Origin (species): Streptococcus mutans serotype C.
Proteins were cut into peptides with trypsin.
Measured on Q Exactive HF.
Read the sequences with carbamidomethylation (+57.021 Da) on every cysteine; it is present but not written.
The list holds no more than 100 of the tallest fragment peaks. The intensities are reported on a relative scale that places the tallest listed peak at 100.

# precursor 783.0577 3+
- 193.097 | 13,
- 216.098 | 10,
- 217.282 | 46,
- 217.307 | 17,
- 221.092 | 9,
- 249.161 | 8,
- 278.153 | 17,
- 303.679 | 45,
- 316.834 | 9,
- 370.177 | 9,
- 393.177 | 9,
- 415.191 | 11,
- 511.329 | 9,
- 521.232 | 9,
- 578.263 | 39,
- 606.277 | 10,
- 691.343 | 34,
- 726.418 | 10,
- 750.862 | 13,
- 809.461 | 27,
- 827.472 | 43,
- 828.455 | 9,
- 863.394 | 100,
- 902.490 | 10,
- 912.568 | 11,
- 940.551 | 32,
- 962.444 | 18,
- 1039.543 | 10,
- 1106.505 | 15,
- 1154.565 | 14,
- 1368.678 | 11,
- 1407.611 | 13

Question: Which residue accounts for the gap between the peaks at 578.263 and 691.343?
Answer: It works out to 113.080, which fits leucine or isoleucine (L/I) (residue mass 113.084).

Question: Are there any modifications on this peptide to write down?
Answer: None.

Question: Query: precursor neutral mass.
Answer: The value is 2346.151 Da, the product of (m/z − 1.00728) and 3.

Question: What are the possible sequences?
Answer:
- GRIIAGTGTIGEDGSVGDIGGADMK - 99%

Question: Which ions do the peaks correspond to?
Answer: 863.394 [y9] | 827.472 [b9] | 578.263 [y6] | 691.343 [y7] | 940.551 [b10] | 809.461 [b9-H2O] | 962.444 [y10] | 278.153 [y2] | 1106.505 [y12] | 1407.611 [y15] | 1368.678 [b15-NH3] | 726.418 [b8] | 216.098 [int GTG] | 521.232 [y5] | 511.329 [b5] | 393.177 [y3]

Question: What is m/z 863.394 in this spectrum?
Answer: m/z 863.394 is y9: the last 9 residues (GDIGGADMK), charge 1+.